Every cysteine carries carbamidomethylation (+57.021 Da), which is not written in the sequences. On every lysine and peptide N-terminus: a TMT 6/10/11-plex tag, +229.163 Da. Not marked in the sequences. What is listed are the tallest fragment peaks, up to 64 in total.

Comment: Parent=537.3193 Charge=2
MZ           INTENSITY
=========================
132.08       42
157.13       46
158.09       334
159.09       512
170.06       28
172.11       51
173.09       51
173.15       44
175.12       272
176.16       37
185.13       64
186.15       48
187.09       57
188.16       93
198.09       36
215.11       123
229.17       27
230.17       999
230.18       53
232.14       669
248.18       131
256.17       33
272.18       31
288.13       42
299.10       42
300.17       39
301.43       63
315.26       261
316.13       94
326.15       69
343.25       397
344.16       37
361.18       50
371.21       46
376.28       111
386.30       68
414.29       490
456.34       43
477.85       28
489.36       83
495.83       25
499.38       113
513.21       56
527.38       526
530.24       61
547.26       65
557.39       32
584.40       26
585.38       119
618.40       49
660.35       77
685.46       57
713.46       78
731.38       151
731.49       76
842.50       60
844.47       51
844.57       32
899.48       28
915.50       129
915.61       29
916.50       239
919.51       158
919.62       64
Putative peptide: LALWEGR - 0.85; IALWEGR - 0.15
Mods: only the fixed ones
Calculated monoisotopic mass: 1072.6232 Da
Precursor mass error: +0.8 ppm
Bonds covered: 6 of 6
Order taken from the database: none
Peak labels (first sequence): 157.13 -> int AL-28, 158.09 -> y1-17, 159.09 -> immonium W, 175.12 -> y1, 185.13 -> int AL, 215.11 -> y2-17, 230.17 -> intact tag, 232.14 -> y2, 272.18 -> int LW-28, 288.13 -> int WE-28, 300.17 -> int LW, 315.26 -> a1, 316.13 -> int WE, 343.25 -> b1, 344.16 -> y3-17, 361.18 -> y3, 371.21 -> int ALW, 386.30 -> a2, 414.29 -> b2, 499.38 -> a3, 527.38 -> b3, 530.24 -> y4-17, 547.26 -> y4, 660.35 -> y5, 685.46 -> a4, 713.46 -> b4, 731.38 -> y6, 842.50 -> b5

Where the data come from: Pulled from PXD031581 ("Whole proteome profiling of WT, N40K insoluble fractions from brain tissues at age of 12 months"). The biological material was derived from Mus musculus. Digestion of the proteins employed trypsin. Instrument used: Q Exactive HF. Fragmentation used: HCD.